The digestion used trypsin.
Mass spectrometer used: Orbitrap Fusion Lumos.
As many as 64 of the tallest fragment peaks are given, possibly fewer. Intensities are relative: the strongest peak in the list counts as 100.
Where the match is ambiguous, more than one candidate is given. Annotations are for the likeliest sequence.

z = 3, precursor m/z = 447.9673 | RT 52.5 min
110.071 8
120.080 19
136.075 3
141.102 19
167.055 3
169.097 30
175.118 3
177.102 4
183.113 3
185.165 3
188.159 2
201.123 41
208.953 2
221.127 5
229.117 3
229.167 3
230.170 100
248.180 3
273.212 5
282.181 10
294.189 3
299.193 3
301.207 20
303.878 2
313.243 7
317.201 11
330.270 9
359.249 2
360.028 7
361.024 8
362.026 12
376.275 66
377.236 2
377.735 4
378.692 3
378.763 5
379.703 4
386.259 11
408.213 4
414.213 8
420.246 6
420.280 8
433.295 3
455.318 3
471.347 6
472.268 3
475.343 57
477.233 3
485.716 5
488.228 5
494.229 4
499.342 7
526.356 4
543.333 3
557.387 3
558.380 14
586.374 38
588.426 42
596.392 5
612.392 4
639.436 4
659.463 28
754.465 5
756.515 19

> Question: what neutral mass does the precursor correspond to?
Neutral mass = 3 × (m/z − 1.00728) = 1340.880 Da.

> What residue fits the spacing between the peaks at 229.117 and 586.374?
A gap of 357.257 fits lysine (K) with a TMT 6/10/11-plex tag, residue mass 357.258.

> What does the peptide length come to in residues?
8 amino acid residues.

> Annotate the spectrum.
y1 +K[TMT6plex]	376.28
y2 +V	475.34
y3 +L	588.43
y4 +A	659.46
y5 +P	756.52
y5^2+	378.76
y6^2+ +K[TMT6plex]	557.39
b2 +DL	229.12
b3 +K[TMT6plex]	586.37
b5 +PA	754.47
b5^2+	377.74
y1-NH3	359.25
a2	201.12
a3	558.38
int(PA-CO)	141.10
int(PA)	169.10
int(PAL)	282.18
int(K[TMT6plex]P)	455.32
int(LK[TMT6plex])	471.35
int(K[TMT6plex]PA)	526.36
int(LK[TMT6plex]PA)	639.44
intact tag	230.17

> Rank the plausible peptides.
- DLK[TMT6plex]PALVK[TMT6plex], 85%
- DLK[TMT6plex]PAIVK[TMT6plex], 15%
The sequence fits with Ile and with Leu.

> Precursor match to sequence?
The calculated m/z equals 447.9672; accordingly, the error equals +0.3 ppm.

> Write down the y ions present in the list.
y1, y2, y3, y4, y5 and y6.

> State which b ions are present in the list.
b2, b3 and b5.

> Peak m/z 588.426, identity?
m/z: 588.426 | Ion: y3 | Description: the last 3 residues (LVK), charge 1+